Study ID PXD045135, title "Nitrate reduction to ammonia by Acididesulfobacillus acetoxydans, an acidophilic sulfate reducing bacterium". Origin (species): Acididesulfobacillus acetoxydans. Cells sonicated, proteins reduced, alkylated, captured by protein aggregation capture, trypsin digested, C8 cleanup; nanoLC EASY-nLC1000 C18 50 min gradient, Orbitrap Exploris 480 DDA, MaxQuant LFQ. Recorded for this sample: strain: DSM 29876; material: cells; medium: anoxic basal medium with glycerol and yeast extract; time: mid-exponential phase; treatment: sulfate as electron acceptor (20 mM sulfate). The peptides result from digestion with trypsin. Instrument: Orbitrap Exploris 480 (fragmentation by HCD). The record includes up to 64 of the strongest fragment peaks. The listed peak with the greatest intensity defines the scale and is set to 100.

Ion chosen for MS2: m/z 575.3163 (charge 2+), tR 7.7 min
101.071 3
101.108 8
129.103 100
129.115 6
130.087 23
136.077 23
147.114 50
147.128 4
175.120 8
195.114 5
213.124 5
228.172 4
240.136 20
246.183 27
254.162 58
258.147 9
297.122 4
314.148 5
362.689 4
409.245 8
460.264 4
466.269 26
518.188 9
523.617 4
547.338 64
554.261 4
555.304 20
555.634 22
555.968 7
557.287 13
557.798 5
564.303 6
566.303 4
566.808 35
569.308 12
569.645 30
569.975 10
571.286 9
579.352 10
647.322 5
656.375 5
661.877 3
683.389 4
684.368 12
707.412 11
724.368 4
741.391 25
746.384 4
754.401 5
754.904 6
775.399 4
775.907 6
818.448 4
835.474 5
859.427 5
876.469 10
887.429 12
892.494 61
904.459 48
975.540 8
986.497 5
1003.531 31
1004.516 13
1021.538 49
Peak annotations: {"147.114": "y1+ +K", "246.183": "y2+ +V", "409.245": "y3+ +Y", "466.269": "y4+ +G", "579.352": "y5+ +I", "707.412": "y6+ +Q", "835.474": "y7+ +Q", "892.494": "y8+ +G", "1021.538": "y9+ +E", "258.147": "b2+ +KE", "571.286": "b5+ +GQQ", "684.368": "b6+ +I", "741.391": "b7+ +G", "904.459": "b8+ +Y", "1003.531": "b9+ +V", "129.103": "y1-H2O+", "130.087": "y1-NH3+", "228.172": "y2-H2O+", "818.448": "y7-NH3+", "1004.516": "y9-NH3+", "240.136": "b2-H2O+", "554.261": "b5-NH3+", "724.368": "b7-NH3+", "362.689": "b7-NH3++", "887.429": "b8-NH3+", "986.497": "b9-NH3+", "101.108": "a1+", "656.375": "a6+", "566.808": "precursor-NH3++", "314.148": "internal GQQ", "101.071": "imm Q", "136.077": "imm Y"}
Putative peptide: KEGQQIGYVK
Probability correct: 90%
Mods: none | Chemical formula: C51H84N14O16 | Monoisotopic mass: 1148.6190 Da | Error: -0.8 ppm | Explained intensity: 65% | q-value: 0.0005 | From protein: PRC-barrel domain protein (DEACI_0527, A0A8S0VVP1) | Position in protein: 16-25 | Taxon: Acididesulfobacillus acetoxydans | Neutral mass: 1148.618 Da | Order not fixed by the main ion series: none